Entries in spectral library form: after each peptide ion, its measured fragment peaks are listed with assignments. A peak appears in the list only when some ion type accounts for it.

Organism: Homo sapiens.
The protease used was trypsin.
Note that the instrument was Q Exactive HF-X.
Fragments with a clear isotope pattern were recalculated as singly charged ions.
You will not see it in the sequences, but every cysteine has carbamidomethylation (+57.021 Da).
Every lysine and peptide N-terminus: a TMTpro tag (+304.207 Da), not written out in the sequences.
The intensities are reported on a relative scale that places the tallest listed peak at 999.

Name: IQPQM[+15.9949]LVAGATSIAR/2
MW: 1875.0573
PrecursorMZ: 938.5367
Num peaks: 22
158.092 48 y1-17
175.119 488 y1
229.129 51 y2-17
305.214 441 intact tag
390.304 316 a1
418.299 684 b1
446.272 71 y4
518.362 88 a2
546.359 708 b2
675.380 96 y7
746.415 127 y8
771.470 69 b4
845.482 102 y9
918.505 118 b5
958.569 101 y10
1041.605 92 y11-64
1169.667 53 y12-64
1266.718 999 y13-64
1330.713 116 y13
1394.776 466 y14-64
1458.774 58 y14
1876.066 284 prec
Assignment confidence: 99%

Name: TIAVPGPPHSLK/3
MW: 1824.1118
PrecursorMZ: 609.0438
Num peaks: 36
110.072 347 imm. H
155.082 217 PG internal
207.124 50 PH-28 internal
225.098 31 HS internal
235.119 115 PH internal
252.133 46 PGP internal
305.214 138 intact tag
338.183 27 HSL internal
378.267 25 a1
385.746 42 y4-18^2
389.193 28 GPPH internal
406.262 197 b1
419.204 27 PPHS internal
451.320 352 y1
486.246 54 PGPPH internal
491.352 32 a2
501.336 39 b2-18
519.347 301 b2
520.315 26 y7^2
562.389 61 a3
564.405 196 y2
573.278 28 PGPPHS internal
590.384 999 b3
633.427 38 y3-18
651.437 394 y3
661.458 98 a4
689.453 747 b4
786.503 31 b5
788.496 235 y4
843.527 408 b6
867.538 34 y5-18
885.549 305 y5
964.591 27 y6-18
982.601 232 y6
1039.625 52 y7
1136.676 203 y8
Assignment confidence: 99%

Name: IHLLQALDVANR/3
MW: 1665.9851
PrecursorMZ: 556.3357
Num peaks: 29
110.072 999 imm. H
112.087 46 imm. R-17
157.109 37 y1-18
158.092 50 y1-17
171.113 35 VA internal
175.119 329 y1
185.128 32 AL internal
200.103 49 QA internal
215.103 40 DV internal
229.118 37 LD internal
242.150 51 LQ internal
272.135 62 y2-17
300.155 38 ALD internal
305.214 247 intact tag
313.187 37 LQA internal
360.199 97 y3
390.303 185 a1
418.299 981 b1
455.297 44 b5^2
459.268 543 y4
527.363 384 a2
574.294 263 y5
640.447 127 a3
668.442 561 b3
687.378 92 y6
758.416 386 y7
781.524 91 b4
869.450 106 y8-17
886.475 155 y8
Assignment confidence: 99%

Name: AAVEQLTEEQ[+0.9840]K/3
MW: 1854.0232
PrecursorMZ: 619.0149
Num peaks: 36
187.144 20 LT-28 internal
197.129 102 LT-18 internal
203.103 117 TE-28 internal
213.087 78 TE-18 internal
214.155 22 QL-28 internal
215.139 44 LT internal
229.119 34 VE internal
231.098 140 TE internal
240.098 154 EQ-18 internal
241.082 117 EE-18 internal
242.150 22 QL internal
258.109 95 EQ internal
259.093 58 EE internal
305.214 119 intact tag
348.257 29 a1
360.140 30 TEE internal
376.252 183 b1
419.294 23 a2
447.290 618 b2
451.321 519 y1
518.363 69 a3
546.358 999 b3
562.353 121 y2-18
580.364 341 y2
647.406 52 a4
675.401 824 b4
691.396 78 y3-18
709.407 273 y3
775.465 78 a5
785.451 23 b5-18
803.460 672 b5
820.438 66 y4-18
838.450 144 y4
916.544 88 b6
939.498 142 y5
1017.593 47 b7
Assignment confidence: 99%